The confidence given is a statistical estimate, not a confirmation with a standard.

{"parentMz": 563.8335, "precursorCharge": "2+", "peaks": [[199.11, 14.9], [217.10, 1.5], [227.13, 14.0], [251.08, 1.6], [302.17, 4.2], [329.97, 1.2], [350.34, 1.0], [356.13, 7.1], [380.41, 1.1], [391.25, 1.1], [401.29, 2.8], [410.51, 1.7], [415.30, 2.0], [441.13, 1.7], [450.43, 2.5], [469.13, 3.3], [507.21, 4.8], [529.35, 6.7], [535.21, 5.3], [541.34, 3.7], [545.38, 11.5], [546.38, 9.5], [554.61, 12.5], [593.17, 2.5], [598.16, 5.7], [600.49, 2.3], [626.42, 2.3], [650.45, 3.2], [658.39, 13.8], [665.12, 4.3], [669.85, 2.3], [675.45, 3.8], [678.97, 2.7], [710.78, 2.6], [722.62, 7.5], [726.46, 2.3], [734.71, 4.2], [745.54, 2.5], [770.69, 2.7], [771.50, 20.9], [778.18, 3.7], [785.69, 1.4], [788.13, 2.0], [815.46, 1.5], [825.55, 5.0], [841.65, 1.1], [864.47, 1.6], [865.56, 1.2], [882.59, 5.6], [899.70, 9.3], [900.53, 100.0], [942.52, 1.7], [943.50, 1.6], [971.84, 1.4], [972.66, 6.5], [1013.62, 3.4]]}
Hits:
- IIELEQVFK(+8.01), probability 99%
PTMs: a heavy SILAC label on K9
Mass error: -0.1 ppm
Matched intensity: 63%
Backbone bonds with an ion: 8 of 8
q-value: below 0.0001
Protein's organism: Staphylococcus aureus
Ion assignments: a2 199.11, b2 227.13, y2 302.17, b3 356.13, y3 401.29, y4 529.35, p-H2O(2+) 554.61, y5 658.39, b6 726.46, y6 771.50, b7 825.55, y7-H2O 882.59, y7 900.53, b8 972.66, y8 1013.62

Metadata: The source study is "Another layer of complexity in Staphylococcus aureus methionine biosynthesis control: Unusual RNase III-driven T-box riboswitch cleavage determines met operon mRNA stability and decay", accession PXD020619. Sample: Staphylococcus aureus subsp. aureus str. Newman. Experimental condition: strain: Newman; material: cells; medium: chemically defined medium without methionine; treatment: methionine addition after methionine deprivation; dose: 10 mM methionine. enzyme=trypsin. The fragment scans are low resolution (about ±0.5 m/z).